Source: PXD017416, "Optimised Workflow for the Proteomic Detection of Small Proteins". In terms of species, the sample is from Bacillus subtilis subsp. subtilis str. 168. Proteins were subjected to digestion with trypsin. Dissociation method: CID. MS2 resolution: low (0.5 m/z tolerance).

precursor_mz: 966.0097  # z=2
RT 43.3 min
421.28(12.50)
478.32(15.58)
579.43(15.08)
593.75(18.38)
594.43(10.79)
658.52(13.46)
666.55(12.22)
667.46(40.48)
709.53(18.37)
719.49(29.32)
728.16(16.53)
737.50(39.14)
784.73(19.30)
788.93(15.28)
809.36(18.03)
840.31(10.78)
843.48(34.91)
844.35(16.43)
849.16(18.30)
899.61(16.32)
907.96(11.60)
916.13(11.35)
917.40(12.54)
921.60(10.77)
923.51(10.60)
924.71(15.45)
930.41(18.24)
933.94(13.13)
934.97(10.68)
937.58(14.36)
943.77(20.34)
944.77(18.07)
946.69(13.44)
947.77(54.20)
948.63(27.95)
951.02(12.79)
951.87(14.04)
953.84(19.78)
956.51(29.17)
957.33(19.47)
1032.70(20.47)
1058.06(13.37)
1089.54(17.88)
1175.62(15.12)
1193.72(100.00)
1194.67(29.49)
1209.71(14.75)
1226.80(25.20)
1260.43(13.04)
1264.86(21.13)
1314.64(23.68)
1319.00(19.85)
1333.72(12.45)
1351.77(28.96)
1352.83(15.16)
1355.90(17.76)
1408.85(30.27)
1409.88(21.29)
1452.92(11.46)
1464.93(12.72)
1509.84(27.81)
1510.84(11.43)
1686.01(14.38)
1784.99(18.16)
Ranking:
1. SFEIVEGNRGPQASNVVK, probable
PTMs: none
Formula: C83H135N25O28
Matched intensity: 19%
Taxon: Bacillus subtilis
Precursor neutral mass: 1930.005 Da
Residues whose order the peaks leave open: S1-F2, I4-V5, G7-R9, P11-Q12, A13-V16
Peak identities:
843.48	b16²⁺
1226.80	y12
1314.64	b12
1032.70	b9
784.73	y15²⁺
849.16	y16²⁺
1784.99	b17
1089.54	b10
1355.90	y13
899.61	y9
1209.71	y12-NH3
1686.01	b16